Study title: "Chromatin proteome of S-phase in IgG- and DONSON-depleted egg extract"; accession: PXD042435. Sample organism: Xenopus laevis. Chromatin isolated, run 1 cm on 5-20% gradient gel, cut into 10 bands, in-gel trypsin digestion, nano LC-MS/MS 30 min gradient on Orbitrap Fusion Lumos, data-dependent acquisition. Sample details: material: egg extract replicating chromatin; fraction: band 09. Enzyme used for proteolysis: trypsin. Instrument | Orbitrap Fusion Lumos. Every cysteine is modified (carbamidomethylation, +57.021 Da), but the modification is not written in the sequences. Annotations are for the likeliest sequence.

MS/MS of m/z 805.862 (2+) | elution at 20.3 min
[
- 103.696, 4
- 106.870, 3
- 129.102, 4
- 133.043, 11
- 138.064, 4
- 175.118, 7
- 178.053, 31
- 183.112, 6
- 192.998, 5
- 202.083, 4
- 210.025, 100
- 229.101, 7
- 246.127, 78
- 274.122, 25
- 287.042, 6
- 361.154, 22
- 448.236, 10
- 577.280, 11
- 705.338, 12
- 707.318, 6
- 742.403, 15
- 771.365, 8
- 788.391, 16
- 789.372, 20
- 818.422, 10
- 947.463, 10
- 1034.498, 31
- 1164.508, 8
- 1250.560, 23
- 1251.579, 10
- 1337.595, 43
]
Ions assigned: 175.118 is y1, 448.236 is y3, 577.280 is y4, 705.338 is y5, 818.422 is y6, 947.463 is y7, 1034.498 is y8, 1250.560 is y10, 1337.595 is y11, 274.122 is b2, 361.154 is b3, 133.043 is a1, 246.127 is a2
Suggested sequence: CLSSESELQELCR
Conf.: 0.99
Alternative assignments: none close
Modified residues: only the fixed ones; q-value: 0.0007; Neutral mass: 1609.709 Da